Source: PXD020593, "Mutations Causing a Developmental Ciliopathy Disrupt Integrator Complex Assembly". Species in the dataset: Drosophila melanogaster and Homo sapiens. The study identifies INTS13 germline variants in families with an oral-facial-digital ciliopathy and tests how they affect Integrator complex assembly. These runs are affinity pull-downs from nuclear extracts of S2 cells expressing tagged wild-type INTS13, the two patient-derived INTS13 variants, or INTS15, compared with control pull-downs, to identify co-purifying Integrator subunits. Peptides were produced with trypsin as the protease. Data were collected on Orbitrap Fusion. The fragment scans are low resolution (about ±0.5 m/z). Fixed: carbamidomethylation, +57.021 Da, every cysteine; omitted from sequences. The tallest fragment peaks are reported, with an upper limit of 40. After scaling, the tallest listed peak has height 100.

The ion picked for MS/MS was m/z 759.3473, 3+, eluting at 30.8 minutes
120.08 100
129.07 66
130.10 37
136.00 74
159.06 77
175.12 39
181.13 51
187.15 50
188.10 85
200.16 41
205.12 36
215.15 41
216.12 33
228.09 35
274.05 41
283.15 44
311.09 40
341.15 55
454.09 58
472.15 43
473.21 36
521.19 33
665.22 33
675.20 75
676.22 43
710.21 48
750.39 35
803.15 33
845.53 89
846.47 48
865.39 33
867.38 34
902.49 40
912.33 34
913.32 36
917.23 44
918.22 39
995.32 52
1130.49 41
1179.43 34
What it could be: {"GASSCQIYFMTLNKPGMANW": 0.90}
PTMs: only the fixed ones
Molecular formula: C100H150N26O29S3
Calculated monoisotopic mass: 2275.0224 Da
Matched intensity: 37%
Precursor neutral mass: 2275.020 Da
Order taken from the database: G1-A2, S3-Y8, F9-L12, P15-G16, M17-N19
Assignments:
mz,ion
120.08,imm. F
129.07,b2
136.00,imm. Y
159.06,imm. W
188.10,a3
205.12,y1
521.19,y4
675.20,y6
676.22,y6 iso1
803.15,y7
867.38,b8
917.23,y8